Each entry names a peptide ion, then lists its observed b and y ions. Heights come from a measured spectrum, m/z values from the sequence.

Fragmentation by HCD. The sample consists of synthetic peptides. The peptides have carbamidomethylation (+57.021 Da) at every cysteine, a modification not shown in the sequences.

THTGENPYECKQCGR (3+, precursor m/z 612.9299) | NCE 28
232.1404 : 1 [y2]
239.1139 : 58 [b2]
324.6660 : 1 [y5(2+)]
340.1616 : 8 [b3]
369.1643 : 3 [b7(2+)]
392.1711 : 5 [y3]
404.6813 : 9 [y6(2+)]
469.2026 : 2 [y7(2+)]
520.2296 : 10 [y4]
526.2256 : 2 [b5]
599.2606 : 17 [y9(2+)]
640.2686 : 15 [b6]
648.3246 : 5 [y5]
656.2820 : 10 [y10(2+)]
720.8033 : 2 [y11(2+)]
749.3141 : 30 [y12(2+)]
799.8380 : 100 [y13(2+)]
808.3552 : 10 [y6]
900.3846 : 1 [b8]
937.3978 : 10 [y7]
1029.4272 : 2 [b9]
1100.4612 : 2 [y8]
1197.5139 : 5 [y9]

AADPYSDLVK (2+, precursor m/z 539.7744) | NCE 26
143.0815 : 43 [b2]
147.1128 : 6 [y1]
246.1812 : 2 [y2]
258.1085 : 43 [b3]
359.2653 : 2 [y3]
362.6974 : 3 [y6(2+)]
411.2238 : 100 [y7(2+)]
468.7373 : 56 [y8(2+)]
474.2922 : 3 [y4]
561.3243 : 12 [y5]
724.3876 : 17 [y6]
821.4404 : 96 [y7]
936.4673 : 43 [y8]
1007.5044 : 5 [y9]

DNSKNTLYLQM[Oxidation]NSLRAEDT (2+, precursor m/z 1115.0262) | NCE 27
230.0771 : 15 [b2]
317.1092 : 15 [b3]
445.2041 : 15 [b4]
559.2471 : 38 [b5]
591.2733 : 23 [y5]
660.2947 : 31 [b6]
704.3574 : 8 [y6]
773.3788 : 38 [b7]
791.3893 : 15 [y7]
897.9438 : 23 [b15(2+)]
905.4323 : 23 [y8]
933.4623 : 8 [b16(2+)]
936.4421 : 31 [b8]
956.9753 : 23 [y16(2+)]
997.9836 : 31 [b17(2+)]
1000.4913 : 31 [y17(2+)]
1049.5262 : 23 [b9]
1052.4677 : 38 [y9]
1055.4971 : 100 [b18(2+)]
1057.5128 : 46 [y18(2+)]
1177.5848 : 15 [b10]
1180.5262 : 46 [y10]
1293.6104 : 62 [y11]
1456.6737 : 69 [y12]
1569.7577 : 23 [y13]
1670.8054 : 23 [y14]
1784.8484 : 23 [y15]

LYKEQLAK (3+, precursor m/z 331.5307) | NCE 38
147.1128 : 100 [y1]
218.1499 : 45 [y2]
230.1499 : 2 [y4(2+)]
277.1547 : 10 [b2]
331.2340 : 22 [y3]
358.7187 : 4 [y6(2+)]
459.2926 : 6 [y4]
534.2922 : 5 [b4]
588.3351 : 31 [y5]
716.4301 : 12 [y6]

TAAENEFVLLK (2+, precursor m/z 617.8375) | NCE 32
147.1128 : 19 [y1]
173.0921 : 100 [b2]
244.1292 : 23 [b3]
260.1969 : 18 [y2]
373.2809 : 32 [y3]
472.3493 : 15 [y4]
487.2147 : 1 [b5]
616.2573 : 2 [b6]
619.4178 : 19 [y5]
748.4603 : 13 [y6]
862.5033 : 42 [y7]
991.5459 : 28 [y8]
1062.5830 : 55 [y9]
1133.6201 : 5 [y10]

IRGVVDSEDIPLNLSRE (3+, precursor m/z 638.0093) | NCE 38
148.0604 : 2 [y1]
270.1924 : 4 [b2]
304.1616 : 3 [y2]
327.2139 : 1 [b3]
364.2085 : 1 [b7(2+)]
391.1936 : 13 [y3]
414.7323 : 26 [y7(2+)]
426.2823 : 8 [b4]
471.2744 : 2 [y8(2+)]
486.2433 : 2 [b9(2+)]
504.2776 : 11 [y4]
525.3508 : 13 [b5]
618.3206 : 48 [y5]
640.3777 : 34 [b6]
727.4097 : 9 [b7]
731.4046 : 27 [y6]
828.4574 : 91 [y7]
856.4523 : 7 [b8]
941.5414 : 2 [y8]
971.4792 : 100 [b9]
1056.5684 : 4 [y9]
1084.5634 : 7 [b10]

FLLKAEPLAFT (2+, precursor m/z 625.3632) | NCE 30
120.0655 : 16 [y1]
261.1598 : 33 [b2]
267.1339 : 84 [y2]
338.1711 : 2 [y3]
374.2438 : 7 [b3]
400.2393 : 30 [b7(2+)]
456.7813 : 11 [b8(2+)]
492.2999 : 10 [b9(2+)]
502.3388 : 4 [b4]
548.3079 : 11 [y5]
573.3759 : 9 [b5]
702.4185 : 29 [b6]
799.4713 : 10 [b7]
876.4825 : 3 [y8]
912.5553 : 31 [b8]
983.5924 : 100 [b9]
989.5666 : 9 [y9]
1130.6609 : 4 [b10]

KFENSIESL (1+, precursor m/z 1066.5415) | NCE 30
405.2133 : 100 [b3]
519.2562 : 56 [b4]
606.2882 : 64 [b5]
719.3723 : 76 [b6]
848.4149 : 45 [b7]
935.4469 : 44 [b8]

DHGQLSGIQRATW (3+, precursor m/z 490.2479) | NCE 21
205.0972 : 46 [y1]
253.0931 : 7 [b2]
276.1323 : 2 [b5(2+)]
306.1448 : 17 [y2]
310.1146 : 1 [b3]
319.6483 : 18 [b6(2+)]
331.1745 : 12 [y5(2+)]
348.1590 : 9 [b7(2+)]
377.1819 : 2 [y3]
387.7165 : 11 [y6(2+)]
404.7010 : 10 [b8(2+)]
416.2272 : 9 [y7(2+)]
438.1732 : 17 [b4]
459.7432 : 7 [y8(2+)]
468.7303 : 1 [b9(2+)]
533.2831 : 17 [y4]
546.7809 : 13 [b10(2+)]
551.2573 : 23 [b5]
582.2994 : 31 [b11(2+)]
632.8233 : 100 [b12(2+)]
638.2892 : 12 [b6]
661.3416 : 91 [y5]
695.3107 : 59 [b7]
774.4257 : 5 [y6]
808.3948 : 7 [b8]
831.4471 : 22 [y7]
918.4792 : 4 [y8]

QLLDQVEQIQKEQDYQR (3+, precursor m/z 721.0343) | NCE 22
175.1190 : 5 [y1]
242.1499 : 38 [b2]
303.1775 : 2 [y2]
355.2340 : 14 [b3]
466.2408 : 15 [y3]
470.2609 : 11 [b4]
483.7356 : 29 [y7(2+)]
547.7649 : 17 [y8(2+)]
598.3195 : 3 [b5]
604.3069 : 16 [y9(2+)]
668.3362 : 25 [y10(2+)]
697.3879 : 3 [b6]
726.8883 : 3 [b12(2+)]
732.8575 : 100 [y11(2+)]
782.3917 : 72 [y12(2+)]
826.4305 : 2 [b7]
846.4210 : 46 [y13(2+)]
848.4310 : 3 [b14(2+)]
903.9345 : 85 [y14(2+)]
954.4891 : 3 [b8]
960.4765 : 93 [y15(2+)]
966.4639 : 5 [y7]
1017.0186 : 8 [y16(2+)]
1094.5225 : 3 [y8]

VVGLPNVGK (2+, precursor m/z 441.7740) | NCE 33
147.1128 : 4 [y1]
199.1441 : 22 [b2]
204.1343 : 6 [y2]
256.1656 : 19 [b3]
303.2027 : 14 [y3]
417.2456 : 5 [y4]
514.2984 : 100 [y5]
580.3453 : 2 [b6]
627.3824 : 5 [y6]
684.4039 : 60 [y7]
783.4723 : 12 [y8]

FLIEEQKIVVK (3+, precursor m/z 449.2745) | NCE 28
147.1128 : 16 [y1]
173.1284 : 15 [y3(2+)]
246.1812 : 11 [y2]
261.1598 : 16 [b2]
345.2496 : 6 [y3]
458.3337 : 7 [y4]
486.7899 : 28 [y8(2+)]
543.3319 : 100 [y9(2+)]
586.4286 : 6 [y5]
599.8739 : 27 [y10(2+)]
714.4872 : 5 [y6]
843.5298 : 24 [y7]
972.5724 : 23 [y8]